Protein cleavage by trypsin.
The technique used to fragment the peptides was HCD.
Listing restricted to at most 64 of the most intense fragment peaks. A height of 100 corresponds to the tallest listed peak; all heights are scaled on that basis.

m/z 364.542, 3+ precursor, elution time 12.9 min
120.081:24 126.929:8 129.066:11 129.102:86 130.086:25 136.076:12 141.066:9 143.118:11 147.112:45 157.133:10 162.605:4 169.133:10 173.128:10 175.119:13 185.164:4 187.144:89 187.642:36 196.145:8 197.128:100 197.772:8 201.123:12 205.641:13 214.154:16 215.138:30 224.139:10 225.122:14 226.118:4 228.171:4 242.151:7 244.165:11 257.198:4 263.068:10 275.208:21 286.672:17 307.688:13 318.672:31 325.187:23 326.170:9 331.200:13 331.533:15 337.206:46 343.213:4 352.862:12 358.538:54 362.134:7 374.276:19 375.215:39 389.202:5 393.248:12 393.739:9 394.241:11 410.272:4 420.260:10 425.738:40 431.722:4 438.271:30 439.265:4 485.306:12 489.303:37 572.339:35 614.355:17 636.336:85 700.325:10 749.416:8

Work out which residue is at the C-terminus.
K, that is, lysine.

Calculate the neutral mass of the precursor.
1090.604 Da, which is the difference m/z − 1.00728 multiplied by 3.

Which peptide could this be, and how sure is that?
QLTIM[+15.9949]DVKK, confident, 99%

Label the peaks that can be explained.
197.128 is internal-LT-H2O; 187.144 is internal-LT-CO; 129.102 is y1-H2O; 636.336 is y5; 358.538 is precursor-H2O+++; 147.112 is y1; 425.738 is y7++; 375.215 is y6++; 489.303 is y4; 187.642 is y3++; 572.339 is y5-CH4SO; 318.672 is y5++; 438.271 is b4-H2O; 215.138 is internal-LT; 130.086 is y1-NH3; 325.187 is b3-H2O; 275.208 is y2; 374.276 is y3; 286.672 is y5-CH4SO++; 214.154 is a2; 225.122 is b2-NH3; 224.139 is b2-H2O; 700.325 is b6-H2O; 263.068 is internal-M[+15.9949]D; 393.739 is y7-CH4SO++; 326.170 is b3-NH3; 749.416 is y6; 242.151 is b2; 228.171 is internal-VK; 343.213 is y6-CH4SO++; 257.198 is y2-H2O